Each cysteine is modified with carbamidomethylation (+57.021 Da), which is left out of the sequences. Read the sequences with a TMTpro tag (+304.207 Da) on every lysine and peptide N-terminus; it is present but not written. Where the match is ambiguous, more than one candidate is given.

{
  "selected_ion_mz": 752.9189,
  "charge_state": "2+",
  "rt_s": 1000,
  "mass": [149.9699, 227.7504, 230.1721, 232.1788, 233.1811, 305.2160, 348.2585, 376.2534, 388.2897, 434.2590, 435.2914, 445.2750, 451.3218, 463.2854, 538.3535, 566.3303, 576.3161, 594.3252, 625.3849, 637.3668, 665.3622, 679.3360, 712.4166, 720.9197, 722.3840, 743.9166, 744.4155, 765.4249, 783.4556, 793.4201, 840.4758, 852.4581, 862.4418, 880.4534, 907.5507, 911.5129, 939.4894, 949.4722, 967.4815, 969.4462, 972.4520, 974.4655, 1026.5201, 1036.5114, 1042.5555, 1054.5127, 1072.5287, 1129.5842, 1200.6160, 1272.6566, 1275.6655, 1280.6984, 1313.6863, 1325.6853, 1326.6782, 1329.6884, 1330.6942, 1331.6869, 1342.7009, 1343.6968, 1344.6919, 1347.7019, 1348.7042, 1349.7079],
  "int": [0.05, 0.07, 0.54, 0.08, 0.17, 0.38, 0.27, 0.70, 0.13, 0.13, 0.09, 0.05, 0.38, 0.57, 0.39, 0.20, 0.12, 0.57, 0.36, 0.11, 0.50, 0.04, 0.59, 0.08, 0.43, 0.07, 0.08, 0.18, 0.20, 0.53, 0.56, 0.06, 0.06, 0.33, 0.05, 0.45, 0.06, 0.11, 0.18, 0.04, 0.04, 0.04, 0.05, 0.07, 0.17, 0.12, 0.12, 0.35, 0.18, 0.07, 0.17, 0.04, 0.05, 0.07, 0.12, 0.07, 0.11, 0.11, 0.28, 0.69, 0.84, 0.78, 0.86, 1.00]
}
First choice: ASMAGASSSK
Confidence in the match: 99%
PTMs: only the fixed ones; Molecular formula: C50[13C]14H111N13[15N]4O21S; Intensity explained: 57%; Backbone bonds with an ion: 9 of 9; Protein's organism: Homo sapiens; Precursor neutral mass: 1503.823 Da; Stretches of unproven order: none
Annotation: 451.3218: y1; 538.3535: y2; 625.3849: y3; 712.4166: y4; 783.4556: y5; 840.4758: y6; 911.5129: y7; 1042.5555: y8; 1129.5842: y9; 376.2534: b1; 463.2854: b2; 594.3252: b3; 665.3622: b4; 722.3840: b5; 793.4201: b6; 880.4534: b7; 967.4815: b8; 1054.5127: b9; 445.2750: b2-H2O; 576.3161: b3-H2O; 862.4418: b7-H2O; 949.4722: b8-H2O; 1036.5114: b9-H2O; 348.2585: a1; 435.2914: a2; 566.3303: a3; 637.3668: a4; 765.4249: a6; 852.4581: a7; 939.4894: a8; 1026.5201: a9; 743.9166: p-H2O 2+; 305.2160: whole tag; 744.4155: p-H2O 2+ isotope

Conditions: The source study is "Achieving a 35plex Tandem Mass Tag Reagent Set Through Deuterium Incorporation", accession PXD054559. Taxon: Homo sapiens. The study extends TMTpro isobaric tagging to a 35-plex set by adding deuterium-containing reporter variants, normalising non-deuterated and deuterated channels as separate sub-plexes joined by a bridge channel. The approach was applied to compare protein expression between human cell lines and to a cysteine chemoproteomics experiment for compounds binding Pin1 cysteine-113. Experimental condition: material: cells. Protease used: trypsin. The experiment used HCD for fragmentation.